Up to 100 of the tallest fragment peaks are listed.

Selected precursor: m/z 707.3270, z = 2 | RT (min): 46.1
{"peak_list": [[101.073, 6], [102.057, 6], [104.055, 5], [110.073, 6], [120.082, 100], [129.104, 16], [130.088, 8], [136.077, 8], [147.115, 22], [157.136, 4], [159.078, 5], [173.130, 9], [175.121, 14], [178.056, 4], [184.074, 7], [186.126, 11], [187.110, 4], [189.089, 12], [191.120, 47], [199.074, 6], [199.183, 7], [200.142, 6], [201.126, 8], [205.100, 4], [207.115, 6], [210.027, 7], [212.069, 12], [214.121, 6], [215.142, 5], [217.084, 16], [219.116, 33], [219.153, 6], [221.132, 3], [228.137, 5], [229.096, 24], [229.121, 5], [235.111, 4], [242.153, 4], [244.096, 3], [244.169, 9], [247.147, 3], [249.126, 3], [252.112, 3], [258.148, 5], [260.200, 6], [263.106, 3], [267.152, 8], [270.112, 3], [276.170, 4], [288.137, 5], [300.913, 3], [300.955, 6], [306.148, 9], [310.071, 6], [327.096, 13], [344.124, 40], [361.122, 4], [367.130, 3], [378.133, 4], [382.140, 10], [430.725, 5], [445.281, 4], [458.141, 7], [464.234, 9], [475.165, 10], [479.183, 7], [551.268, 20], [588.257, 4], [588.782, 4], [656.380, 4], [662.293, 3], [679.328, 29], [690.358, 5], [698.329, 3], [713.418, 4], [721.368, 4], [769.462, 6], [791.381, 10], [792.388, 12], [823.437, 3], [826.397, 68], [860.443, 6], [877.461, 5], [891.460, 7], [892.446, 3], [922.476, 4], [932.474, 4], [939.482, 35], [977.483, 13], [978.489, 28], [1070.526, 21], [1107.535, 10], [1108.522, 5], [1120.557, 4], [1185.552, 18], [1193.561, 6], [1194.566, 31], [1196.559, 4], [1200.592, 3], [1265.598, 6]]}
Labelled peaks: [(175.121, "y1 +R"), (276.170, "y2 +T"), (464.234, "y4 +GM"), (551.268, "y5 +S"), (679.328, "y6 +Q"), (826.397, "y7 +F"), (939.482, "y8 +L"), (1070.526, "y9 +M"), (1185.552, "y10 +D"), (229.096, "b2 +NN"), (344.124, "b3 +D"), (475.165, "b4 +M"), (588.257, "b5 +L"), (212.069, "b2-NH3"), (327.096, "b3-NH3"), (458.141, "b4-NH3"), (361.122, "internal-NDM"), (101.073, "Imm-Q"), (104.055, "Imm-M"), (120.082, "Imm-F")]
Candidates, best first:
- NNDMLFQSGMTR: confident, 99%
Modifications: none
Elemental formula: C57H92N18O20S2
Error: +15.4 ppm
Backbone bonds with an ion: 9 of 11
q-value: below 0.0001
Protein match: Winged helix-turn-helix transcriptional regulator (KII88_00370, A0AB35FW14)
Protein positions: 4-15
Species: Leuconostoc gelidum
Residues whose order the peaks leave open: G9-M10

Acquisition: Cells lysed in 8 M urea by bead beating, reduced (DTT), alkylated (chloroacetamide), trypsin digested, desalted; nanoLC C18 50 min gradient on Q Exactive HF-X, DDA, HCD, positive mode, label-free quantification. Conditions of this sample: material: bacterial cells; medium: meat simulation medium; time: exponential growth phase. The digesting enzyme was trypsin. MS2 spectra: HCD, acquired on Q Exactive HF-X.